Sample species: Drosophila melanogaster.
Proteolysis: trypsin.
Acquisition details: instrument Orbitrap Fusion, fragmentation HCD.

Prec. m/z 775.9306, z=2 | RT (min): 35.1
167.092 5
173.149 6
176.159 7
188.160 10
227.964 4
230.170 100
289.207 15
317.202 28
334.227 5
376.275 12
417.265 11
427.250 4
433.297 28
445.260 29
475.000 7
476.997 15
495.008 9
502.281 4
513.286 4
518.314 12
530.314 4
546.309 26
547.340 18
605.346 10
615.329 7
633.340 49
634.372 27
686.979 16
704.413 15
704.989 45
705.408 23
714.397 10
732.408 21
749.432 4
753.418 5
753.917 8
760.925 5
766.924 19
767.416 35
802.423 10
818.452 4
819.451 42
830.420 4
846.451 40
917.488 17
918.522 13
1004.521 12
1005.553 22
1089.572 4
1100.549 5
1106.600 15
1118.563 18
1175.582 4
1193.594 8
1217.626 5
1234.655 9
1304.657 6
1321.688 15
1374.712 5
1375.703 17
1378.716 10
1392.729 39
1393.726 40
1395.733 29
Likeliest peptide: [TMT6plex]-SQTSVNASNGK[TMT6plex], confident
Mods: a TMT 6/10/11-plex tag on the N-terminus and a TMT 6/10/11-plex tag on K11
Monoisotopic mass: 1549.8466 Da
Mass error: +0.0 ppm
Matched intensity: 69%
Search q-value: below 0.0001
Protein: Atlastin (atl, Q9VC57)
Protein positions: 527-537
Organism: Drosophila melanogaster
Observed mass: 1549.847 Da
Stretches of unproven order: none
Ion assignments:
- tag ion, 230.170
- b4+, 633.340
- y6+, 819.451
- b6+, 846.451
- prec-NH3++, 767.416
- b2+, 445.260
- y2+, 433.297
- b1+, 317.202
- y4+, 634.372
- b3+, 546.309
- y5+, 705.408
- y8+, 1005.553
- b5+, 732.408
- prec-H2O++, 766.924
- y3+, 547.340
- b9+, 1118.563
- b7+, 917.488
- a5+, 704.413
- y9+, 1106.600
- a1+, 289.207
- y7+, 918.522
- y1+, 376.275
- a3+, 518.314
- b8+, 1004.521
- a2+, 417.265
- b5-H2O+, 714.397
- y6-NH3+, 802.423
- a4+, 605.346
- y10+, 1234.655
- b4-H2O+, 615.329
- y10-NH3+, 1217.626
- b9-H2O+, 1100.549
- b2-H2O+, 427.250
- y9-NH3+, 1089.572
- y3-NH3+, 530.314
- b10+, 1175.582
- a6+, 818.452